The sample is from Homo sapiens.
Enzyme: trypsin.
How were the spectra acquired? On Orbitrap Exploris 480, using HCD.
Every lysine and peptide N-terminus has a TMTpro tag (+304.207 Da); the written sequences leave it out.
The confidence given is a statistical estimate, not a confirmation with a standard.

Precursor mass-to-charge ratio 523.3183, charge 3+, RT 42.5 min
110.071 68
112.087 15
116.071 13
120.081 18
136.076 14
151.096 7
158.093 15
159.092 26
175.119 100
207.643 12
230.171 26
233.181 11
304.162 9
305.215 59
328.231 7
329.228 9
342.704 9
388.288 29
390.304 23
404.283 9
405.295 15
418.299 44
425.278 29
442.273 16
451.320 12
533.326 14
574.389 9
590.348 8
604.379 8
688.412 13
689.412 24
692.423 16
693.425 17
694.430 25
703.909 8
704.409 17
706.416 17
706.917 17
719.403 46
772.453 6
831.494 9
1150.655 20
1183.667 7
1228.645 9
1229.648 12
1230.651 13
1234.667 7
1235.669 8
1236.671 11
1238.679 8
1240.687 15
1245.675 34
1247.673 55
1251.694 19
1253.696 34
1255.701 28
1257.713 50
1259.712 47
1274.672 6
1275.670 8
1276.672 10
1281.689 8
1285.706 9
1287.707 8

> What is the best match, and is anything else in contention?
1. IWDLKER, probability 99%

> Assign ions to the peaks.
112.087 -> immonium R-NH3, 158.093 -> y1-NH3, 159.092 -> immonium W, 175.119 -> y1, 304.162 -> y2, 305.215 -> cleaved tag, 390.304 -> a1, 418.299 -> b1, 425.278 -> y4++, 604.379 -> b2, 688.412 -> b6-H2O++, 719.403 -> b3, 1150.655 -> y6

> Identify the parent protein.
Pre-mRNA-processing factor 19 (PRPF19, Q9UMS4), residues 376 to 382.

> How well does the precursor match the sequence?
The theoretical value, m/z 523.3199, yields a relative error of -3.1 ppm.